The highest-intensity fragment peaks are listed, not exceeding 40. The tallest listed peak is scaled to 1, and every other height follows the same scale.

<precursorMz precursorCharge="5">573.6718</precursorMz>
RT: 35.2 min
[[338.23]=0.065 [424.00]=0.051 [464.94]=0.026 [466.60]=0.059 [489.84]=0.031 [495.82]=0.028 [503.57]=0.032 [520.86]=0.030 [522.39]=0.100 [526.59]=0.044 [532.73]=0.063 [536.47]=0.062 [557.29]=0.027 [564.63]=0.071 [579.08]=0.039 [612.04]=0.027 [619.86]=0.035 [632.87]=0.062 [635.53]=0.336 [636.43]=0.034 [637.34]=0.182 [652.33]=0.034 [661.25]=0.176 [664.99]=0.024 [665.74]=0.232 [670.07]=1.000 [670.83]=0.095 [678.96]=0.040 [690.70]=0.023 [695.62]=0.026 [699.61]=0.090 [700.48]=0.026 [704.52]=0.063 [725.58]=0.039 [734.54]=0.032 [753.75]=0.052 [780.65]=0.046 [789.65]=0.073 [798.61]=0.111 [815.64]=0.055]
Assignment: GMMTTVHSYTNDQ[Deamidated]QILDLPHKDYR
Chance of being right: 0.20
Runners-up: GMMTTVHSYTNDQQILDLPHKDYR isolated at M+1 (0.20); GMMTTVHSYTNDQQ[Deamidated]ILDLPHKDYR (0.15); GMMTTVHSYTN[Deamidated]DQQILDLPHKDYR (0.10)
Measured neutral mass: 2863.323 Da
Peak identities (first sequence): [(338.23, "y2"), (522.39, "b5"), (635.53, "y10²⁺"), (661.25, "b12-H2O²⁺ or b12-NH3²⁺"), (670.07, "b12²⁺"), (699.61, "y11²⁺"), (734.54, "b13²⁺"), (798.61, "b14²⁺ or y6-NH3")]

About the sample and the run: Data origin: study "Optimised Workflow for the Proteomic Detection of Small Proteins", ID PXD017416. In terms of species, the sample is from Bacillus subtilis subsp. subtilis str. 168. Sample details: strain: 168 trp+; material: cells (intracellular proteins); extract: Arg-C digest; method: LTQ Orbitrap Elite, CID. Fragmentation technique: CID. Fragment m/z values are accurate only to about 0.5.